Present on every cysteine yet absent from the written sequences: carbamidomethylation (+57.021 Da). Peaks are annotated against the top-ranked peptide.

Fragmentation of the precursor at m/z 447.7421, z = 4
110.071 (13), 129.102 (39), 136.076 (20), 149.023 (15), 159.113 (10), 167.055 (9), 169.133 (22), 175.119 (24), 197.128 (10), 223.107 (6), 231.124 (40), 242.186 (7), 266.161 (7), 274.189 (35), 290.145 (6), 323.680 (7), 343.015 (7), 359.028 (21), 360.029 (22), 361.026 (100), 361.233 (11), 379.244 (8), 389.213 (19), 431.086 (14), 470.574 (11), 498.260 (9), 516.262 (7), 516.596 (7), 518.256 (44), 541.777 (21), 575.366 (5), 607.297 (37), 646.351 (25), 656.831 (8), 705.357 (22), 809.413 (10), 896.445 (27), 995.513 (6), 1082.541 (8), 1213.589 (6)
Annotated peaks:
y1	175.119
y2	290.145
y3	389.213
y4	518.256
y5	646.351
y5++	323.680
y6	809.413
y7	896.445
y8	995.513
y8++	498.260
y9	1082.541
y9++	541.777
y10	1213.589
y10++	607.297
y11++	656.831
y12++	705.357
y12+++	470.574
y13+++	516.262
b2	242.186
b3	379.244
b5	575.366
b3-H2O	361.233
internal PV-CO	169.133
internal PV	197.128
internal KH	266.161
imm(H)	110.071
imm(Y)	136.076
y13+++ isotope	516.596
Peptide matches: {"LKHPVMSVSYKEVDR": 0.99}
PTMs: none
Molecular formula: C79H130N22O23S
Matched intensity: 56%
Bond coverage: 13 of 14
Protein match: Proton-activated chloride channel (PACC1, Q9H813)
Observed mass: 1786.939 Da
Residues the ladder does not order: L1-K2

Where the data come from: The origin of the sample is Homo sapiens. Digested with trypsin. Fragmentation mode: HCD.